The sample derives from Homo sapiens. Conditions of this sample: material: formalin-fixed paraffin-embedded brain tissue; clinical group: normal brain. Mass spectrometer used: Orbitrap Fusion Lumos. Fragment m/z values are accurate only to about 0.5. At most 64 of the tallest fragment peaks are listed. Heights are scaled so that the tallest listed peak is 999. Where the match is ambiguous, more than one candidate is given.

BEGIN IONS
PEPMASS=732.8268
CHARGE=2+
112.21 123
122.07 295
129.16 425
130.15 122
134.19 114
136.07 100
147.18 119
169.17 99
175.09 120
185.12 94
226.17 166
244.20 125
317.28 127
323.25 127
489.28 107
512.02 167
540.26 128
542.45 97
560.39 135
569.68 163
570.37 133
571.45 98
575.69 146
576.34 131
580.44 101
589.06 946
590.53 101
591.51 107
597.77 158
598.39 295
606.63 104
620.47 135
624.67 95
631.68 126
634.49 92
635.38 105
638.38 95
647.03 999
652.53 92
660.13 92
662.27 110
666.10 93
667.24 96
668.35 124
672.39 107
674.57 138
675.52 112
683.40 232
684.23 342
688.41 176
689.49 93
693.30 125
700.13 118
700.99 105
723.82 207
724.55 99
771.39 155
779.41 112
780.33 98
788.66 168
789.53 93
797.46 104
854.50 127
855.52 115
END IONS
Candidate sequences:
#1 TAPGPATT(ph)QAGDAAR, 50%
#2 TAPGPAT(ph)TQAGDAAR, 50%
Taxon: Homo sapiens
Marked peaks for the leading candidate: 175.09 [y1], 317.28 [y3], 489.28 [y5], 560.39 [y6], 647.03 [y13²⁺], 684.23 [parent-H3PO4²⁺], 688.41 [y7], 689.49 [y7 iso1], 723.82 [parent-H2O²⁺], 771.39 [y8-H3PO4]